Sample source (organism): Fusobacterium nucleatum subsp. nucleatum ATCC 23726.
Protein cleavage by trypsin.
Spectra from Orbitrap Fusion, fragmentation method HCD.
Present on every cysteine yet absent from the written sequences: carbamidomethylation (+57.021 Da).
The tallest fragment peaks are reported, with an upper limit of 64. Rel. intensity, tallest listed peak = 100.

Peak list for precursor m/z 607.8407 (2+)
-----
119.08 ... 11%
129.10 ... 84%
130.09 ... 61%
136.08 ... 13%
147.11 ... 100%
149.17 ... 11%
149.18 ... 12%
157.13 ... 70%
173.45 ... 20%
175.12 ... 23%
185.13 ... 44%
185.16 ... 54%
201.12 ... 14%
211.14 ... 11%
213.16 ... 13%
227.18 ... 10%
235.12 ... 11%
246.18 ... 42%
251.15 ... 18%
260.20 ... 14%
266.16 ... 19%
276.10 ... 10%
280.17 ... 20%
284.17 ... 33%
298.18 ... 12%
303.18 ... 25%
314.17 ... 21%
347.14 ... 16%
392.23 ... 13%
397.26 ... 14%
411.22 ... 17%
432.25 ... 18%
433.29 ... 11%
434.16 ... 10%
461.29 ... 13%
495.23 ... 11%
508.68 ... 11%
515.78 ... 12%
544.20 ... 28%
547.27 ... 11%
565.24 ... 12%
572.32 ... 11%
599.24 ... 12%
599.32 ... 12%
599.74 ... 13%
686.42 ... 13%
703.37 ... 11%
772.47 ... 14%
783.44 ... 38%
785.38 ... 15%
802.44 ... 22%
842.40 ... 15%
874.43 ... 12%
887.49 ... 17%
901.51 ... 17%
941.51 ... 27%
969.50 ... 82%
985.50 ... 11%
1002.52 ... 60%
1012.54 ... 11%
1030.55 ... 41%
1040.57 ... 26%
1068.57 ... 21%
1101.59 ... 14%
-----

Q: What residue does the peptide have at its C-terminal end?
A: K (lysine).

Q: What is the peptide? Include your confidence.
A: IVDDENRIIK (99%)

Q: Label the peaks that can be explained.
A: 147.11 [y(1)], 260.20 [y(2)], 772.47 [y(6)], 887.49 [y(7)], 1002.52 [y(8)], 1101.59 [y(9)], 213.16 [b(2)], 842.40 [b(7)], 1068.57 [b(9)], 129.10 [y(1)-H2O], 130.09 [y(1)-NH3], 985.50 [y(8)-NH3], 185.16 [a(2)], 1040.57 [a(9)]

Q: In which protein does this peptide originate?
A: Uncharacterized protein (HMPREF0397_0347, D5RAW2), residues 97 to 106.

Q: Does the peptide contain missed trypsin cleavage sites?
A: Yes: after R7 (1 in all).